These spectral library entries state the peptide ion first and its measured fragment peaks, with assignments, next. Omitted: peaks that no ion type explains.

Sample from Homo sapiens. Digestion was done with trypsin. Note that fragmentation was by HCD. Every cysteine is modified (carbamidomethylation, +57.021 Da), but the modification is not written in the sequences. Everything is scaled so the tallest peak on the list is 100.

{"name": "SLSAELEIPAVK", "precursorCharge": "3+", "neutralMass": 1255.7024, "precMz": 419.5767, "peaks": [[129.103, 8, "y1-H2O"], [130.088, 5, "y1-NH3"], [131.083, 8, "internal-SA-CO"], [141.104, 7, "internal-PA-CO"], [147.114, 13, "y1"], [159.078, 13, "internal-SA"], [169.099, 27, "internal-PA"], [173.130, 38, "a2"], [201.089, 4, "internal-AE"], [201.125, 12, "b2"], [207.641, 19, "y4++"], [215.141, 6, "internal-EL-CO"], [225.125, 2, "internal-EL-H2O"], [228.173, 2, "y2-H2O"], [243.136, 8, "internal-EL"], [246.184, 20, "y2"], [268.168, 17, "internal-PAV"], [270.147, 9, "b3-H2O"], [282.184, 2, "internal-IPA"], [288.121, 13, "internal-SAE"], [288.157, 5, "b3"], [317.222, 12, "y3"], [341.185, 10, "b4-H2O"], [354.168, 2, "internal-ELE-H2O"], [359.196, 2, "b4"], [372.178, 2, "internal-ELE"], [381.254, 2, "internal-IPAV"], [401.204, 5, "internal-LSAE"], [414.275, 100, "y4"], [460.244, 4, "a5"], [470.227, 14, "b5-H2O"], [488.241, 11, "b5"], [527.361, 21, "y5"], [583.314, 5, "b6-H2O"], [601.323, 4, "b6"], [638.388, 5, "y6-H2O"], [656.405, 14, "y6"], [712.355, 4, "b7-H2O"], [730.364, 5, "b7"], [769.486, 7, "y7"], [898.528, 2, "y8"]]}
Assignment confidence: very strong

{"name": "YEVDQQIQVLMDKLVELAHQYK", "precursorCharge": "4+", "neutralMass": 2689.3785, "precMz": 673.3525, "peaks": [[185.165, 11, "internal-VL-CO"], [200.139, 9, "internal-QV-CO"], [213.159, 8, "internal-VL"], [215.103, 8, "internal-VD"], [228.134, 10, "internal-QV"], [242.150, 15, "internal-QI"], [244.093, 30, "internal-DQ"], [244.130, 13, "internal-DK"], [257.124, 7, "internal-QQ"], [265.118, 99, "a2"], [293.113, 100, "b2"], [310.175, 10, "y2"], [337.160, 7, "internal-AHQ"], [341.217, 12, "internal-IQV"], [343.160, 17, "internal-VDQ"], [372.151, 22, "internal-DQQ"], [375.169, 8, "internal-MDK"], [392.180, 13, "b3"], [420.225, 14, "y3-H2O"], [421.209, 11, "y3-NH3"], [438.234, 14, "y3"], [471.218, 10, "internal-VDQQ"], [485.236, 8, "internal-DQQI"], [488.253, 14, "internal-LMDK"], [507.209, 14, "b4"], [575.292, 37, "y4"], [614.857, 7, "y10++"], [635.266, 16, "b5"], [646.331, 31, "y5"], [737.884, 18, "y12++"], [746.301, 8, "b6-NH3"], [759.415, 24, "y6"], [763.323, 24, "b6"], [794.430, 27, "y13++"], [843.963, 21, "y14++"], [844.467, 24, "y14++ isotope"], [876.406, 9, "b7"], [888.459, 44, "y7"], [899.001, 10, "y15-H2O++"], [899.486, 25, "y15-NH3++"], [908.002, 21, "y15++"], [964.533, 14, "y16++"], [987.527, 40, "y8"], [1100.611, 27, "y9"], [1228.710, 9, "y10"], [1343.737, 12, "y11"], [1474.754, 11, "y12"], [1587.849, 10, "y13"]]}
Assignment confidence: very strong

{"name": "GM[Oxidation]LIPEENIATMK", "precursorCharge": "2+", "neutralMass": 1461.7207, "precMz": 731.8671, "peaks": [[205.064, 48, "b2"], [227.102, 2, "internal-PE"], [254.149, 2, "b3-CH4SO"], [290.152, 6, "a3"], [318.147, 78, "b3"], [356.144, 2, "internal-PEE"], [367.233, 1, "b4-CH4SO"], [379.200, 3, "y3"], [403.236, 13, "a4"], [431.231, 8, "b4"], [450.237, 5, "y4"], [470.187, 3, "internal-PEEN"], [516.754, 7, "y9++"], [563.323, 2, "y5"], [573.298, 1, "y10++"], [583.272, 5, "internal-PEENI"], [654.305, 3, "internal-PEENIA"], [677.365, 2, "y6"], [806.406, 3, "y7"], [935.450, 1, "y8"], [996.461, 1, "b9-NH3"], [1014.490, 3, "y9-H2O"], [1032.500, 100, "y9"], [1145.582, 5, "y10"], [1258.665, 3, "y11"]]}
Assignment confidence: very strong

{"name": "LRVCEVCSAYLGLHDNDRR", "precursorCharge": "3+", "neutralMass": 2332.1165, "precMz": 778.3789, "peaks": [[110.071, 35, "immonium H"], [112.087, 11, "immonium R-NH3"], [133.043, 8, "immonium C(cam)"], [136.075, 43, "immonium Y"], [157.108, 7, "y1-H2O"], [166.113, 8, "y2++"], [175.118, 65, "y1"], [253.092, 8, "internal-HD"], [253.165, 35, "b2-NH3"], [270.191, 10, "b2"], [280.648, 33, "y4++"], [313.209, 14, "y2-H2O"], [314.193, 11, "y2-NH3"], [331.219, 69, "y2"], [398.177, 9, "y6-NH3++"], [406.690, 15, "y6++"], [482.162, 12, "internal-HDND"], [491.743, 8, "y8++"], [529.248, 9, "b9-H2O++"], [543.262, 11, "y4-NH3"], [548.284, 8, "y9++"], [560.287, 15, "y4"], [757.400, 12, "b6"], [772.374, 40, "p-H2O+++"], [772.705, 100, "p-NH3+++"], [788.866, 11, "y13++"], [794.363, 7, "y6-H2O"], [795.348, 14, "y6-NH3"], [838.402, 12, "y14++"], [887.422, 22, "b15++"], [902.922, 7, "y15++"], [965.452, 15, "y8-NH3"], [982.939, 13, "y16++"], [983.435, 17, "y16++ isotope"], [993.446, 8, "b17-NH3++"], [1001.956, 41, "b17++"], [1032.469, 23, "y17++"], [1047.505, 9, "a9"], [1075.498, 30, "b9"], [1078.539, 7, "y9-NH3"], [1080.007, 13, "b18++"], [1210.564, 9, "a10"], [1238.562, 21, "b10"], [1351.648, 10, "b11"], [1408.667, 11, "b12"], [1493.753, 9, "a13"], [1521.755, 15, "b13"]]}
Assignment confidence: very strong

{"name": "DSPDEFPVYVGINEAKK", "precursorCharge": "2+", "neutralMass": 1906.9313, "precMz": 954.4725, "peaks": [[129.102, 3, "y1-H2O"], [147.112, 2, "y1"], [167.081, 2, "internal-SP-H2O"], [169.133, 2, "internal-PV-CO"], [175.071, 2, "a2"], [185.091, 3, "internal-SP"], [197.128, 3, "internal-PV"], [213.087, 21, "internal-PD"], [245.077, 3, "internal-DE"], [275.207, 3, "y2"], [277.117, 2, "internal-EF"], [282.108, 4, "b3-H2O"], [300.118, 3, "b3"], [315.131, 2, "internal-NEA"], [342.129, 43, "internal-PDE"], [346.244, 3, "y3"], [360.191, 4, "internal-PVY"], [392.144, 3, "internal-DEF"], [397.134, 4, "b4-H2O"], [415.146, 3, "b4"], [429.160, 3, "internal-SPDE"], [459.260, 3, "internal-PVYV"], [475.287, 2, "y4"], [489.198, 26, "internal-PDEF"], [516.281, 2, "internal-PVYVG"], [526.178, 10, "b5-H2O"], [544.188, 18, "b5"], [589.329, 8, "y5"], [609.347, 8, "y11++"], [663.261, 4, "a6"], [673.245, 13, "b6-H2O"], [682.879, 6, "y12++"], [685.322, 2, "internal-PDEFPV"], [691.255, 18, "b6"], [702.419, 3, "y6"], [759.434, 27, "y7"], [853.440, 15, "y15++"], [858.503, 15, "y8"], [896.965, 2, "y16++"], [1021.565, 21, "y9"], [1120.636, 6, "y10"], [1199.676, 2, "y11-H2O"], [1217.687, 100, "y11"], [1364.757, 14, "y12"]]}
Assignment confidence: very strong